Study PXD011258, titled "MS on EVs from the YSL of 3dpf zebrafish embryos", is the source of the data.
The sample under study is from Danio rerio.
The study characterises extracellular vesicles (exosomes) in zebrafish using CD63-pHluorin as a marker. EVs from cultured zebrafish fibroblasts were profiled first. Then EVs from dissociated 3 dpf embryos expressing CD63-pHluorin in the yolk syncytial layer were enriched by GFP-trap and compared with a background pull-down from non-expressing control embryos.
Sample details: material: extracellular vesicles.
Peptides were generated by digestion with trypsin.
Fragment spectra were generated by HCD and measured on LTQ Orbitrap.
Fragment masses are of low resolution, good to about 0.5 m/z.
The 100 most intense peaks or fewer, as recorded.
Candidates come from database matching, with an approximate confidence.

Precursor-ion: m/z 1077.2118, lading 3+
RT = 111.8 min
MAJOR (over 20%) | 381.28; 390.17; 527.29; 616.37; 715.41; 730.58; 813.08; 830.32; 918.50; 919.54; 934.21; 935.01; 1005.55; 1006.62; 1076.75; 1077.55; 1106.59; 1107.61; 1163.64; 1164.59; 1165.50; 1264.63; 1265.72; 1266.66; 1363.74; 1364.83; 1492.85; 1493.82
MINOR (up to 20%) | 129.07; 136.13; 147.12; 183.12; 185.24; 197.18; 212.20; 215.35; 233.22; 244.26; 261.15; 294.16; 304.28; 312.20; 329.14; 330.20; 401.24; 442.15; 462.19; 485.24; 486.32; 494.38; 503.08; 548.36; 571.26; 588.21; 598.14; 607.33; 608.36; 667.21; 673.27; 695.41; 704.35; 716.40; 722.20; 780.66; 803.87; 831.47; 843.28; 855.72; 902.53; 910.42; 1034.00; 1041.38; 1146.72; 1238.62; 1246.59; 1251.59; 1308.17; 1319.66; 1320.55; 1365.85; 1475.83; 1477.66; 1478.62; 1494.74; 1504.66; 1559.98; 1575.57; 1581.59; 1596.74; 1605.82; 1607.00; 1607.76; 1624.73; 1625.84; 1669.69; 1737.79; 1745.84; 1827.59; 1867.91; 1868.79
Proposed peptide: ASAGSELVDKPTYSAM(ox)IEVTGTSPVDLLSFK
Estimated probability: 0.99
Molecular formula: C142H229N33O50S
Calculated monoisotopic mass: 3228.6112 Da
Error: +0.7 ppm
Intensity explained: 64%
Bonds covered: 18 of 30
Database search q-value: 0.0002
Source protein: Apolipoprotein Bb, tandem duplicate 1 isoform X1 (apobb.1, A0A8M2B7H0)
Position in protein: 1315-1345
Observed mass: 3228.614 Da
Order not shown by the fragments: A1-L7, K10-Y13, S14-A15, P24-D26
Matched peaks:
147.12	y1
294.16	y2
381.28	y3
494.38	y4
607.33	y5
304.28	y5++
918.50	y8
1005.55	y9
1106.59	y10
1163.64	y11
1264.63	y12
1363.74	y13
1492.85	y14
1605.82	y15
1308.17	y24++
616.37	b7
715.41	b8
830.32	b9
1319.66	b13
1477.66	b15
1624.73	b16
813.08	b16++
1737.79	b17
934.21	b18++
1034.00	b20++
129.07	y1-H2O
1475.83	y14-NH3
485.24	b6-H2O
730.58	b15-H2O++
1596.74	a16
503.08	b6 or y9++
803.87	b16-H2O++ or y15++
136.13	imm. Y
716.40	b8 13C
919.54	y8 13C
1006.62	y9 13C
1107.61	y10 13C
1164.59	y11 13C
1265.72	y12 13C
1320.55	b13 13C
1364.83	y13 13C
1493.82	y14 13C
1607.00	y15 13C
1625.84	b16 13C